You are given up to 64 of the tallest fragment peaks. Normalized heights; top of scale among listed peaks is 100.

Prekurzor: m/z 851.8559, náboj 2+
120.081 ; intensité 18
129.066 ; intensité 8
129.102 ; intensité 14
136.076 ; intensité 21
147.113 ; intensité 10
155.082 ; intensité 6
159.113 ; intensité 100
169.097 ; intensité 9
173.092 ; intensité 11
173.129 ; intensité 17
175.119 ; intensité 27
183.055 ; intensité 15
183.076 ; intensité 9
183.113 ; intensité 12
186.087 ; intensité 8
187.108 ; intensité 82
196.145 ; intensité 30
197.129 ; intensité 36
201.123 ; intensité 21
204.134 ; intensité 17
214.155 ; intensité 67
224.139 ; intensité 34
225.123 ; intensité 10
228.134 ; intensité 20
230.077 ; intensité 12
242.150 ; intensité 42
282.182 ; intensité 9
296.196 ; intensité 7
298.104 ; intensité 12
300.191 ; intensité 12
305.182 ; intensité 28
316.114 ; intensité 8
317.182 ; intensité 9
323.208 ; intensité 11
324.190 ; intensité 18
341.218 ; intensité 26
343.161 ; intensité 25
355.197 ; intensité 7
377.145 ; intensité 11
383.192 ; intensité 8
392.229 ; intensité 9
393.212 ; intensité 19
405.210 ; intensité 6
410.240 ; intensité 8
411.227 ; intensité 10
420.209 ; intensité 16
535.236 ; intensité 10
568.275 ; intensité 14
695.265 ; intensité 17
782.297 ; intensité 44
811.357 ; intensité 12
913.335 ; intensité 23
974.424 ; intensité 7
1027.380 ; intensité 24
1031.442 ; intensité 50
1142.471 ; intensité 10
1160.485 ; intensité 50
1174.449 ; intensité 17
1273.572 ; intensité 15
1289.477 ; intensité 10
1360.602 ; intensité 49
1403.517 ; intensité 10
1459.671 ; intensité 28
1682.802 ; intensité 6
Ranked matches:
- SVLNDFNMSC(+57.02)DDTGK	firm
Molecular formula: C68H107N19O28S2; Calculated mass: 1701.6974 Da; Precursor mass error: -0.1 ppm; Explained intensity: 39%; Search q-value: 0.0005; Residues the ladder does not order: S1-V2
Labelled peaks: 120.081: immonium F; 129.102: y1-H2O; 147.113: y1; 159.113: a2; 169.097: b2-H2O; 187.108: b2; 204.134: y2; 282.182: b3-H2O; 300.191: b3; 305.182: y3; 343.161: internal LND; 377.145: internal NDF; 420.209: y4; 535.236: y5; 695.265: y6; 782.297: y7; 913.335: y8; 1027.380: y9; 1174.449: y10; 1289.477: y11; 1403.517: y12

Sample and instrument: Organisms in this study: Spodoptera frugiperda and Trichoplusia ni. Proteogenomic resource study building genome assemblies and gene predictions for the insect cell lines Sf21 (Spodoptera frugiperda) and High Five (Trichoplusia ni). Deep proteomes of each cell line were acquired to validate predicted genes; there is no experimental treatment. Proteolysis: trypsin. Fragment peaks have been charge-reduced to 1+ wherever their charge could be determined.